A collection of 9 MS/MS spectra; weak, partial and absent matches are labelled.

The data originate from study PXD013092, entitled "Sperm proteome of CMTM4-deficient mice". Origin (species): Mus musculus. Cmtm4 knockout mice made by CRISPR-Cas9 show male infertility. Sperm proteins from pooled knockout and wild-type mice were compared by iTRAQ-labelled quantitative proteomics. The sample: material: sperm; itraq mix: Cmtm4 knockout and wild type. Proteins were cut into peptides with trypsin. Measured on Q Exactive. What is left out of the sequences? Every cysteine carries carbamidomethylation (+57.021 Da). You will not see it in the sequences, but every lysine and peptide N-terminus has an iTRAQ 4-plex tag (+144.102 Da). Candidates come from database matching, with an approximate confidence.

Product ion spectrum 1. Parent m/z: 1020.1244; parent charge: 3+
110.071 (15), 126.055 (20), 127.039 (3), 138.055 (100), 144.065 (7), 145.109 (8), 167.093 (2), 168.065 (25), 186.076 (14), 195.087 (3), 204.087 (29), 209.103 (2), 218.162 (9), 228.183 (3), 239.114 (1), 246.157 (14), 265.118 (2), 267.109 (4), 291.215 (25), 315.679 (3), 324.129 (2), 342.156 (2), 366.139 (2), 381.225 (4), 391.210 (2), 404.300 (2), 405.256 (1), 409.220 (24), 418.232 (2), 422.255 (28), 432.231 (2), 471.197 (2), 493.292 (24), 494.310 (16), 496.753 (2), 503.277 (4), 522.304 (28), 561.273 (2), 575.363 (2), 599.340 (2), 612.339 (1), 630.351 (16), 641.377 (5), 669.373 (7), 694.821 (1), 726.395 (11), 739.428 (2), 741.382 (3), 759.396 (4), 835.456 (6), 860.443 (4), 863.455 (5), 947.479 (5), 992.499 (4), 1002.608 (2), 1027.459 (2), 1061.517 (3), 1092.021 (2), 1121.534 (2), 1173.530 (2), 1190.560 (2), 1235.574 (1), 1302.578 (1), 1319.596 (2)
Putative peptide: none found

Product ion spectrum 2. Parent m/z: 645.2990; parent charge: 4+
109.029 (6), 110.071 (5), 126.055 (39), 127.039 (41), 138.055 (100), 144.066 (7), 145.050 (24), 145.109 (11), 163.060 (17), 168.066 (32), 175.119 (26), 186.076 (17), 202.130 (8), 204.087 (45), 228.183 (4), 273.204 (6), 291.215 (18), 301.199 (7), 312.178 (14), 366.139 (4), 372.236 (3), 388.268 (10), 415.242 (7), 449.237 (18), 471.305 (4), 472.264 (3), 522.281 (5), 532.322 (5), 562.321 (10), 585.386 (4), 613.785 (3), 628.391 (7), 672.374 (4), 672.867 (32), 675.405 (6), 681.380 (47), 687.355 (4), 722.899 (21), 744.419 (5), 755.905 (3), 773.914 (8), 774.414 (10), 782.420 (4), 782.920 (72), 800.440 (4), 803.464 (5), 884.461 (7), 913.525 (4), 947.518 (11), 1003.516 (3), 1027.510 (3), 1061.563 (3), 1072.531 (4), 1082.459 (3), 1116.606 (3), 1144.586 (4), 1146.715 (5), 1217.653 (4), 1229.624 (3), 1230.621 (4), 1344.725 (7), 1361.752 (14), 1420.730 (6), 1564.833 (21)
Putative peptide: GVN[+1216.4229]GSQLLHHR
How sure: 90%
Mods: an N-glycan of composition HexNAc2Hex5 on N3; Theoretical neutral mass: 2577.1674 Da; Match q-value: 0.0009
Matched peaks:
109.029 6 n/a
110.071 5 H immonium
126.055 39 n/a
127.039 41 n/a
138.055 100 ox HexNAc fragment
144.066 7 ox HexNAc fragment
145.050 24 n/a
145.109 11 tag ion
163.060 17 n/a
168.066 32 ox HexNAc-2H2O
175.119 26 y1
186.076 17 ox HexNAc-H2O
202.130 8 b1
204.087 45 ox HexNAc
228.183 4 n/a
273.204 6 a2
291.215 18 n/a
301.199 7 b2
312.178 14 y2
366.139 4 ox HexHexNAc
372.236 3 n/a
388.268 10 n/a
415.242 7 b3
449.237 18 y3
471.305 4 n/a
472.264 3 b4
522.281 5 y9-H2O 2+
532.322 5 n/a
562.321 10 y4
585.386 4 n/a
613.785 3 n/a
628.391 7 n/a
672.374 4 n/a
672.867 32 n/a
675.405 6 y5
681.380 47 Y0 2+
687.355 4 b6
722.899 21 n/a
744.419 5 n/a
755.905 3 n/a
773.914 8 n/a
774.414 10 n/a
782.420 4 n/a
782.920 72 Y1 2+
800.440 4 b7
803.464 5 y6
884.461 7 Y2 2+
913.525 4 b8
947.518 11 y8
1003.516 3 n/a
1027.510 3 n/a
1061.563 3 y9
1072.531 4 n/a
1082.459 3 n/a
1116.606 3 n/a
1144.586 4 n/a
1146.715 5 n/a
1217.653 4 n/a
1229.624 3 n/a
1230.621 4 n/a
1344.725 7 n/a
1361.752 14 Y0
1420.730 6 n/a
1564.833 21 Y1

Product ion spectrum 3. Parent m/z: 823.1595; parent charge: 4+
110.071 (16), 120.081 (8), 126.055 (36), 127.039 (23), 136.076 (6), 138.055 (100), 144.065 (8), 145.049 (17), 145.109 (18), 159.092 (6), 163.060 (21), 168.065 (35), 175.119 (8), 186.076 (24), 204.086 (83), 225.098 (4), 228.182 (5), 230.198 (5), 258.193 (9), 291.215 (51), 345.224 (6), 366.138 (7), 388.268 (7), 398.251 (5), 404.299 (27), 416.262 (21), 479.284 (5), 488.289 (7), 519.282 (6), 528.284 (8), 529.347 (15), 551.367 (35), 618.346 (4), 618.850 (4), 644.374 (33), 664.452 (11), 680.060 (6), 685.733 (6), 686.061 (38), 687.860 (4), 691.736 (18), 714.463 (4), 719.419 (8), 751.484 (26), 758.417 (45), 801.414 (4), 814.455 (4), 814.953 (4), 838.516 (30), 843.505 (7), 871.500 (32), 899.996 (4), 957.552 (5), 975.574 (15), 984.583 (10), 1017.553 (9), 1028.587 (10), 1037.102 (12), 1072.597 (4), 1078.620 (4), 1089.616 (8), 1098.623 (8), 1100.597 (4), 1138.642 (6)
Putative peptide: LSALDNLLN[+1216.4229]HSSIFLK
How sure: 90%
Mods: an N-glycan of composition HexNAc2Hex5 on N9; Theoretical neutral mass: 3288.6102 Da; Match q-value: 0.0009
Matched peaks:
110.071 16 H immonium
120.081 8 F immonium
126.055 36 n/a
127.039 23 n/a
136.076 6 n/a
138.055 100 ox HexNAc fragment
144.065 8 ox HexNAc fragment
145.049 17 n/a
145.109 18 tag ion
159.092 6 n/a
163.060 21 n/a
168.065 35 ox HexNAc-2H2O
175.119 8 n/a
186.076 24 ox HexNAc-H2O
204.086 83 ox HexNAc
225.098 4 int. HS
228.182 5 n/a
230.198 5 a1
258.193 9 b1
291.215 51 y1
345.224 6 b2
366.138 7 ox HexHexNAc
388.268 7 a3
398.251 5 b3-H2O
404.299 27 y2
416.262 21 b3
479.284 5 y7-H2O 2+
488.289 7 y7 2+
519.282 6 n/a
528.284 8 n/a
529.347 15 b4
551.367 35 y3
618.346 4 b10 2+
618.850 4 b10 2+ 13C
644.374 33 b5
664.452 11 y4
680.060 6 n/a
685.733 6 n/a
686.061 38 n/a
687.860 4 n/a
691.736 18 Y0 3+
714.463 4 n/a
719.419 8 n/a
751.484 26 y5
758.417 45 b6
801.414 4 n/a
814.455 4 n/a
814.953 4 n/a
838.516 30 y6
843.505 7 a7
871.500 32 b7
899.996 4 y15-NH3 2+
957.552 5 n/a
975.574 15 y7
984.583 10 b8
1017.553 9 n/a
1028.587 10 n/a
1037.102 12 Y0 2+
1072.597 4 y8-NH3
1078.620 4 n/a
1089.616 8 y8
1098.623 8 b9
1100.597 4 n/a
1138.642 6 Y1 2+

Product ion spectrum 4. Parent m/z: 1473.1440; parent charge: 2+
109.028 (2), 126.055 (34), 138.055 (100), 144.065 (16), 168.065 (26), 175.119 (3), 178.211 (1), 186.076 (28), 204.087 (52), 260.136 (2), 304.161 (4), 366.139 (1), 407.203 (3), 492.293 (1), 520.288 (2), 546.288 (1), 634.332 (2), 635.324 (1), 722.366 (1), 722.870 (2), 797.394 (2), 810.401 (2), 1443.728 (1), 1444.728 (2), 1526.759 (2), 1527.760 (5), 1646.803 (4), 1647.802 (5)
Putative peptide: DFLN[+1501.5553]YTLEER
How sure: 90%
Mods: an N-glycan of composition HexNAc5Hex3 on N4; Theoretical neutral mass: 2944.2717 Da; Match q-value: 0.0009
Matched peaks:
109.028 2 n/a
126.055 34 n/a
138.055 100 ox HexNAc fragment
144.065 16 ox HexNAc fragment
168.065 26 ox HexNAc-2H2O
175.119 3 y1
178.211 1 n/a
186.076 28 ox HexNAc-H2O
204.087 52 ox HexNAc
260.136 2 b1
304.161 4 y2
366.139 1 ox HexHexNAc
407.203 3 b2
492.293 1 a3
520.288 2 b3
546.288 1 y4
634.332 2 b4
635.324 1 n/a
722.366 1 Y0 2+
722.870 2 Y0 2+ 13C
797.394 2 b5
810.401 2 y6
1443.728 1 Y0
1444.728 2 Y0 13C
1526.759 2 n/a
1527.760 5 n/a
1646.803 4 Y1
1647.802 5 Y1 13C

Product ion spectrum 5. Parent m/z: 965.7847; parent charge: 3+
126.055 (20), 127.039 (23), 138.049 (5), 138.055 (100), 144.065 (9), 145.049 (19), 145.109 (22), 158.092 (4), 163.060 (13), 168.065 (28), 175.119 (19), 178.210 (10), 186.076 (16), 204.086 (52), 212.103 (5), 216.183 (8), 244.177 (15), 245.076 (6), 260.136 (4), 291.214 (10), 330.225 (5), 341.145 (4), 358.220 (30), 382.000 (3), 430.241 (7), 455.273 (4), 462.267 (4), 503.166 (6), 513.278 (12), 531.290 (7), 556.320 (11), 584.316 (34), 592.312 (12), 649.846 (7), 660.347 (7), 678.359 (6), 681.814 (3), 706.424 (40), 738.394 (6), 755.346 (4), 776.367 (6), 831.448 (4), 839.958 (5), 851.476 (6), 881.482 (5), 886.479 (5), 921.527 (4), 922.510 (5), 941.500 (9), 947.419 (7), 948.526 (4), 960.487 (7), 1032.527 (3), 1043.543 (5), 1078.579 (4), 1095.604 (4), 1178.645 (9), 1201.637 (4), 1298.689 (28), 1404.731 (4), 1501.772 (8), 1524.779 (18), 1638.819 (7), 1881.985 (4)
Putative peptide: VNPEPGLAALHFN[+1216.4229]R
How sure: 90%
Mods: an N-glycan of composition HexNAc2Hex5 on N13; Theoretical neutral mass: 2894.3301 Da; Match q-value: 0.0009
Matched peaks:
126.055 20 n/a
127.039 23 n/a
138.049 5 n/a
138.055 100 ox HexNAc fragment
144.065 9 ox HexNAc fragment
145.049 19 n/a
145.109 22 tag ion
158.092 4 y1-NH3
163.060 13 n/a
168.065 28 ox HexNAc-2H2O
175.119 19 y1
178.210 10 n/a
186.076 16 ox HexNAc-H2O
204.086 52 ox HexNAc
212.103 5 int. NP
216.183 8 a1
244.177 15 b1
245.076 6 n/a
260.136 4 n/a
291.214 10 n/a
330.225 5 a2
341.145 4 int. NPE
358.220 30 b2
382.000 3 n/a
430.241 7 n/a
455.273 4 b3
462.267 4 n/a
503.166 6 n/a
513.278 12 n/a
531.290 7 n/a
556.320 11 a4
584.316 34 b4
592.312 12 n/a
649.846 7 n/a
660.347 7 n/a
678.359 6 n/a
681.814 3 n/a
706.424 40 n/a
738.394 6 b6
755.346 4 n/a
776.367 6 n/a
831.448 4 n/a
839.958 5 Y0 2+
851.476 6 b7
881.482 5 n/a
886.479 5 n/a
921.527 4 n/a
922.510 5 b8
941.500 9 Y1 2+
947.419 7 n/a
948.526 4 n/a
960.487 7 n/a
1032.527 3 n/a
1043.543 5 n/a
1078.579 4 y10-NH3
1095.604 4 y10
1178.645 9 n/a
1201.637 4 n/a
1298.689 28 n/a
1404.731 4 n/a
1501.772 8 n/a
1524.779 18 n/a
1638.819 7 n/a
1881.985 4 Y1

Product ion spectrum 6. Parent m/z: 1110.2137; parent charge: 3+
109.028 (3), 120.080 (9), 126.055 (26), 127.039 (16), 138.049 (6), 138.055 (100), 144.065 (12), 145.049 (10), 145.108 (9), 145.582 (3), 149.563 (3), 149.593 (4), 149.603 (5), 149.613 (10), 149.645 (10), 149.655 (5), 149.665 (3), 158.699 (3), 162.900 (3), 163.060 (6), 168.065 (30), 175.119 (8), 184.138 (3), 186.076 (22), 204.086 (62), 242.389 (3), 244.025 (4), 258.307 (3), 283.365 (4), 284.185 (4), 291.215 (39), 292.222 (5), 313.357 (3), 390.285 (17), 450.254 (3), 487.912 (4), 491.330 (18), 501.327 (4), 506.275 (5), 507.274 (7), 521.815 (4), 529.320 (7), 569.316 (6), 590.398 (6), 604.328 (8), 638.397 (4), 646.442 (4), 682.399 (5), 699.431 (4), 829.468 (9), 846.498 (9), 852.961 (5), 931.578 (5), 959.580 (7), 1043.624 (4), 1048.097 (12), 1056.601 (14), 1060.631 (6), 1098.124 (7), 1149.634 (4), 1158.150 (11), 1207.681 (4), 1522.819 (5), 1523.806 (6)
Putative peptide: RVEGLFLTFSGGN[+1216.4229]VTVK
How sure: 90%
Mods: an N-glycan of composition HexNAc2Hex5 on N13; Theoretical neutral mass: 3327.6211 Da; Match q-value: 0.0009
Matched peaks:
109.028 3 n/a
120.080 9 F immonium
126.055 26 n/a
127.039 16 n/a
138.049 6 n/a
138.055 100 ox HexNAc fragment
144.065 12 ox HexNAc fragment
145.049 10 n/a
145.108 9 tag ion
145.582 3 n/a
149.563 3 n/a
149.593 4 n/a
149.603 5 n/a
149.613 10 n/a
149.645 10 n/a
149.655 5 n/a
149.665 3 n/a
158.699 3 n/a
162.900 3 n/a
163.060 6 n/a
168.065 30 ox HexNAc-2H2O
175.119 8 n/a
184.138 3 n/a
186.076 22 ox HexNAc-H2O
204.086 62 ox HexNAc
242.389 3 n/a
244.025 4 n/a
258.307 3 n/a
283.365 4 n/a
284.185 4 n/a
291.215 39 y1
292.222 5 n/a
313.357 3 n/a
390.285 17 y2
450.254 3 n/a
487.912 4 n/a
491.330 18 y3
501.327 4 a3
506.275 5 n/a
507.274 7 n/a
521.815 4 b8-H2O 2+
529.320 7 b3
569.316 6 b4-NH3
590.398 6 y4
604.328 8 n/a
638.397 4 n/a
646.442 4 n/a
682.399 5 b5-NH3
699.431 4 b5
829.468 9 b6-NH3
846.498 9 b6
852.961 5 b15-H2O 2+
931.578 5 n/a
959.580 7 b7
1043.624 4 n/a
1048.097 12 n/a
1056.601 14 Y0 2+
1060.631 6 b8
1098.124 7 n/a
1149.634 4 n/a
1158.150 11 Y1 2+
1207.681 4 b9
1522.819 5 b13
1523.806 6 n/a

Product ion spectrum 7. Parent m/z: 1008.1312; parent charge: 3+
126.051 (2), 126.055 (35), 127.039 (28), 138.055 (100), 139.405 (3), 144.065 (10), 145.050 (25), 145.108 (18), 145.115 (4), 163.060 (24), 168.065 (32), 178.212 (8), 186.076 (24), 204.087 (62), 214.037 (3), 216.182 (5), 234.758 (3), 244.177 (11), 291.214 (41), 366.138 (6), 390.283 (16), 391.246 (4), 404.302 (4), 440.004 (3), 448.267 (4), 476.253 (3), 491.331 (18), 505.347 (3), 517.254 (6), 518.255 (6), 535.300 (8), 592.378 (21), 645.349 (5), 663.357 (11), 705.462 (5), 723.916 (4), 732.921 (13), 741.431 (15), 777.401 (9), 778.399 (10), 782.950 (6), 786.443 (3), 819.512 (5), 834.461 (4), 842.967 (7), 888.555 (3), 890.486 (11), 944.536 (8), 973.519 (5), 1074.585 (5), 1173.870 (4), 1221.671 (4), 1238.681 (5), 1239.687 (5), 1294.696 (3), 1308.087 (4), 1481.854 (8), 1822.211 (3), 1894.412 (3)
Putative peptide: VFGSQN[+1540.5285]LTTVK
How sure: 90%
Mods: an N-glycan of composition HexNAc2Hex7 on N6; Theoretical neutral mass: 3021.3778 Da; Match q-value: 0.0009
Matched peaks:
126.051 2 n/a
126.055 35 n/a
127.039 28 n/a
138.055 100 ox HexNAc fragment
139.405 3 n/a
144.065 10 ox HexNAc fragment
145.050 25 n/a
145.108 18 tag ion
145.115 4 n/a
163.060 24 n/a
168.065 32 ox HexNAc-2H2O
178.212 8 n/a
186.076 24 ox HexNAc-H2O
204.087 62 ox HexNAc
214.037 3 n/a
216.182 5 a1
234.758 3 n/a
244.177 11 b1
291.214 41 y1
366.138 6 ox HexHexNAc
390.283 16 y2
391.246 4 b2
404.302 4 n/a
440.004 3 n/a
448.267 4 b3
476.253 3 n/a
491.331 18 y3
505.347 3 n/a
517.254 6 n/a
518.255 6 n/a
535.300 8 b4
592.378 21 y4
645.349 5 b5-H2O
663.357 11 b5
705.462 5 y5
723.916 4 n/a
732.921 13 n/a
741.431 15 Y0 2+
777.401 9 b6
778.399 10 n/a
782.950 6 n/a
786.443 3 n/a
819.512 5 y6
834.461 4 n/a
842.967 7 Y1 2+
888.555 3 n/a
890.486 11 b7
944.536 8 n/a
973.519 5 b8-H2O
1074.585 5 n/a
1173.870 4 n/a
1221.671 4 n/a
1238.681 5 y10
1239.687 5 y10 13C
1294.696 3 n/a
1308.087 4 n/a
1481.854 8 Y0
1822.211 3 n/a
1894.412 3 n/a

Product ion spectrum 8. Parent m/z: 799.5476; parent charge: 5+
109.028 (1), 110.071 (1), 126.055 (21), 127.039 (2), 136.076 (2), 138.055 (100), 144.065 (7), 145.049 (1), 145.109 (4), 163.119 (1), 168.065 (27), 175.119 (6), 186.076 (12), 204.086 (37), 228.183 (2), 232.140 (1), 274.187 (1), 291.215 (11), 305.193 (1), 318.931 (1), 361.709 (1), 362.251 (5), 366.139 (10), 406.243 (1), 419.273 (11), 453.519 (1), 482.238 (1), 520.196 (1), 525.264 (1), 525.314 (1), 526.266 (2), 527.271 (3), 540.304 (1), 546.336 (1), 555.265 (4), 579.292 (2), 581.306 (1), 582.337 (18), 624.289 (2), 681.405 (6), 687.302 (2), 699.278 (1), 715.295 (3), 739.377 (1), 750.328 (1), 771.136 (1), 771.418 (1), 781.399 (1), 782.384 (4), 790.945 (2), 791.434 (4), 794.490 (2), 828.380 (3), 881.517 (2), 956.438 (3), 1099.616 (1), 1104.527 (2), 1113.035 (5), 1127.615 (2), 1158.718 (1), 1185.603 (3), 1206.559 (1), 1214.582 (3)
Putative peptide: DGTHCLQCNNSLVYGAK, glycosylated (about 1769 Da of glycan, composition uncertain)
How sure: 90%
Matched peaks:
109.028 1 n/a
110.071 1 H immonium
126.055 21 n/a
127.039 2 n/a
136.076 2 Y immonium
138.055 100 ox HexNAc fragment
144.065 7 ox HexNAc fragment
145.049 1 n/a
145.109 4 tag ion
163.119 1 n/a
168.065 27 ox HexNAc-2H2O
175.119 6 n/a
186.076 12 ox HexNAc-H2O
204.086 37 ox HexNAc
228.183 2 n/a
232.140 1 a1
274.187 1 y1-NH3
291.215 11 y1
305.193 1 n/a
318.931 1 n/a
361.709 1 n/a
362.251 5 y2
366.139 10 ox HexHexNAc
406.243 1 n/a
419.273 11 y3
453.519 1 n/a
482.238 1 n/a
520.196 1 n/a
525.264 1 n/a
525.314 1 n/a
526.266 2 n/a
527.271 3 a4
540.304 1 n/a
546.336 1 n/a
555.265 4 b4
579.292 2 n/a
581.306 1 n/a
582.337 18 y4
624.289 2 Y5 5+
681.405 6 y5
687.302 2 a5
699.278 1 n/a
715.295 3 b5
739.377 1 n/a
750.328 1 n/a
771.136 1 n/a
771.418 1 n/a
781.399 1 n/a
782.384 4 n/a
790.945 2 n/a
791.434 4 n/a
794.490 2 y6
828.380 3 b6
881.517 2 y7
956.438 3 b7
1099.616 1 n/a
1104.527 2 n/a
1113.035 5 Y0 2+
1127.615 2 n/a
1158.718 1 n/a
1185.603 3 n/a
1206.559 1 n/a
1214.582 3 Y1 2+

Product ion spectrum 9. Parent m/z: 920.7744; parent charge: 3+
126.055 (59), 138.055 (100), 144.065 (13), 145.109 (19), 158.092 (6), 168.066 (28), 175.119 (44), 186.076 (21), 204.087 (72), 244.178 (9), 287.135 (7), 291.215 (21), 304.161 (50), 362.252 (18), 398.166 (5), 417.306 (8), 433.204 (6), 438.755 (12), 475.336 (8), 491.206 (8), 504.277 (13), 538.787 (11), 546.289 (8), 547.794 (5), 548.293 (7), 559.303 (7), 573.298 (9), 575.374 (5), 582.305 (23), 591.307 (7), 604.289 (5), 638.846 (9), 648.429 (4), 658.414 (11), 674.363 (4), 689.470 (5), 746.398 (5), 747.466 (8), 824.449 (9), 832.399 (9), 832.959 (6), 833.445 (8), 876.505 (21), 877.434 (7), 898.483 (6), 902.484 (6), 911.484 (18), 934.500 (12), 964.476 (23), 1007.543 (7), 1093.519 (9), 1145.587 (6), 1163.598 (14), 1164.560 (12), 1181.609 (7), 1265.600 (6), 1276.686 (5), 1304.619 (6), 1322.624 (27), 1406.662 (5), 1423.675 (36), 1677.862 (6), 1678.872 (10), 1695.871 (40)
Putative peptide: VWEN[+1095.3966]SSETLIAK
How sure: 90%
Mods: an N-glycan of composition HexNAc3Hex3 on N4; Theoretical neutral mass: 2759.2991 Da; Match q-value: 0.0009
Matched peaks:
126.055 59 n/a
138.055 100 ox HexNAc fragment
144.065 13 ox HexNAc fragment
145.109 19 tag ion
158.092 6 n/a
168.066 28 ox HexNAc-2H2O
175.119 44 n/a
186.076 21 ox HexNAc-H2O
204.087 72 ox HexNAc
244.178 9 b1
287.135 7 n/a
291.215 21 y1
304.161 50 n/a
362.252 18 y2
398.166 5 n/a
417.306 8 n/a
433.204 6 n/a
438.755 12 n/a
475.336 8 y3
491.206 8 n/a
504.277 13 n/a
538.787 11 n/a
546.289 8 n/a
547.794 5 n/a
548.293 7 n/a
559.303 7 b3
573.298 9 n/a
575.374 5 n/a
582.305 23 n/a
591.307 7 n/a
604.289 5 n/a
638.846 9 n/a
648.429 4 n/a
658.414 11 n/a
674.363 4 n/a
689.470 5 y5
746.398 5 n/a
747.466 8 n/a
824.449 9 n/a
832.399 9 n/a
832.959 6 Y0 2+
833.445 8 n/a
876.505 21 n/a
877.434 7 n/a
898.483 6 n/a
902.484 6 n/a
911.484 18 n/a
934.500 12 Y1 2+
964.476 23 n/a
1007.543 7 n/a
1093.519 9 n/a
1145.587 6 n/a
1163.598 14 n/a
1164.560 12 n/a
1181.609 7 n/a
1265.600 6 n/a
1276.686 5 n/a
1304.619 6 n/a
1322.624 27 n/a
1406.662 5 n/a
1423.675 36 n/a
1677.862 6 n/a
1678.872 10 n/a
1695.871 40 n/a